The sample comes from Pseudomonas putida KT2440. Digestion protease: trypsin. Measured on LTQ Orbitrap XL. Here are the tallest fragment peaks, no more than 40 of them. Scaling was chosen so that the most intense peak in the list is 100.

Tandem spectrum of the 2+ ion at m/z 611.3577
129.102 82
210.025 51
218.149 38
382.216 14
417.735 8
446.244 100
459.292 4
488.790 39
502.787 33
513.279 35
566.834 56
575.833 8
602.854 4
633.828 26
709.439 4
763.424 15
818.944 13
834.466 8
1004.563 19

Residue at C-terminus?
A, that is, alanine.

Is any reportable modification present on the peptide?
The answer is no.

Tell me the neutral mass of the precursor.
Taking the proton mass 1.00728 off the m/z and then multiplying by 2 gives 1220.701 Da.

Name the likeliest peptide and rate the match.
RLQDLHAGLKA - almost certain, 99%

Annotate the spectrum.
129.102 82 ?
210.025 51 ?
218.149 38 y2
382.216 14 b6++
417.735 8 b7++
446.244 100 b8++
459.292 4 y5
488.790 39 ?
502.787 33 b9++
513.279 35 b4
566.834 56 b10++
575.833 8 ?
602.854 4 precursor-NH3++
633.828 26 ?
709.439 4 y7
763.424 15 b6
818.944 13 ?
834.466 8 b7
1004.563 19 b9

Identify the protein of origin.
Carbamoyl phosphate synthase large chain (carB, Q88DU6), residues 1063 to 1073.

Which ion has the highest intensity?
The ion b8++ gives the peak at m/z 446.244; it corresponds to the first 8 residues (RLQDLHAG), charge 2+.

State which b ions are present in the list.
b4, b6, b7, b8, b9 and b10.